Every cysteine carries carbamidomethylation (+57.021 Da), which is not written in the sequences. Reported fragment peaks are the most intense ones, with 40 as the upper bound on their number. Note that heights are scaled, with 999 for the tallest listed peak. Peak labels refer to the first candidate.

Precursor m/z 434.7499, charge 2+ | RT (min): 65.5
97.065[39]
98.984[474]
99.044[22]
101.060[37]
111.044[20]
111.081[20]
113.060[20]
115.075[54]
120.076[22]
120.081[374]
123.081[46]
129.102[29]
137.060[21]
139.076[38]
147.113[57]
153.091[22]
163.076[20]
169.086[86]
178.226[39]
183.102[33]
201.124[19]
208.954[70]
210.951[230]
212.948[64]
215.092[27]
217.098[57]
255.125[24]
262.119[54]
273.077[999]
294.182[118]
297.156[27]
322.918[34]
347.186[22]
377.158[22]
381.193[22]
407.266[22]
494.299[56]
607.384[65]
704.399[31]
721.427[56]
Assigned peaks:
120.081	F immonium
129.102	y1-18
147.113	y1
262.119	b2
294.182	y2
407.266	y3
494.299	y4
607.384	y5
704.399	y6-17
721.427	y6
Suggested sequence: FNLSIFK (99%)
Mods: none | Elemental formula: C43H65N9O10 | Theoretical neutral mass: 867.4854 Da | Mass error: -0.2 ppm | Protein match: Dynein heavy chain, putative (PBANKA_0416100, A0A509AED0) | Position in protein: 3302-3308 | Order not fixed by the main ion series: none

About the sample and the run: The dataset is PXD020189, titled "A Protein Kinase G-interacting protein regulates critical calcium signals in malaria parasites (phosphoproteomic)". The sample analysed here came from Plasmodium berghei ANKA. The sample: strain: ANKA. The peptides result from digestion with trypsin. Data acquired on Orbitrap Fusion Lumos.